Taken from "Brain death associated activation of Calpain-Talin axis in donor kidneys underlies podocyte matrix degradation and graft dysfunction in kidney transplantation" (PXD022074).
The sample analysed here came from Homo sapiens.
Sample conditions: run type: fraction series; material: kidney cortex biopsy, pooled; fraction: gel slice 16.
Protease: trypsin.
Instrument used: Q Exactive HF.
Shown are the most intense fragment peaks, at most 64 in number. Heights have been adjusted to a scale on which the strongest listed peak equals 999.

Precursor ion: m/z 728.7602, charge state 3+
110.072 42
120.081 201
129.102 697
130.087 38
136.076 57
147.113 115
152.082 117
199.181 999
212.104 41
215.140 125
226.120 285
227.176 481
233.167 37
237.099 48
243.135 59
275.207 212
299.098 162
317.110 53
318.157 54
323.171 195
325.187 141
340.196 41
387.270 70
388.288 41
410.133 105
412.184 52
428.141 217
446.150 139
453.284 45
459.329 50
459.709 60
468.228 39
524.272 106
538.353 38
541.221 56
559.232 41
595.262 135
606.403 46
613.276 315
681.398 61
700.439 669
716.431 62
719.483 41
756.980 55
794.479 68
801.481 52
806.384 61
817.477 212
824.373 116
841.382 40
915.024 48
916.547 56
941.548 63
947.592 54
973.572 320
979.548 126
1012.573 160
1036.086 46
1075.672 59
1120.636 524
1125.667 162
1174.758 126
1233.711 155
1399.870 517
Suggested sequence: ILEDNSIPQVKDIIFAIKK (confidence 99%)
Chemical formula: C101H170N24O29 | Theoretical neutral mass: 2183.2566 Da | Cleavages seen: 14 of 18 | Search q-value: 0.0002 | Source protein: Pyruvate dehydrogenase E1 component subunit beta, mitochondrial (PDHB, P11177) | Protein positions: 337-355 | Species: Homo sapiens | Neutral mass: 2183.259 Da
Peak identities:
* 147.113 = y1
* 275.207 = y2
* 388.288 = y3
* 459.329 = y4
* 606.403 = y5
* 719.483 = y6
* 947.592 = y8
* 538.353 = y9^2+
* 1174.758 = y10
* 1399.870 = y12
* 700.439 = y12^2+
* 756.980 = y13^2+
* 915.024 = y16^2+
* 979.548 = y17^2+
* 1036.086 = y18^2+
* 227.176 = b2
* 129.102 = y1-18
* 130.087 = y1-17
* 199.181 = a2
* 215.140 = int(LE-28)
* 226.120 = int(PQ)
* 243.135 = int(LE)
* 299.098 = int(DNS-18)
* 317.110 = int(DNS)
* 325.187 = int(PQV)
* 446.150 = int(EDNS)
* 453.284 = int(PQVK)
* 681.398 = int(PQVKDI)
* 120.081 = imm(F)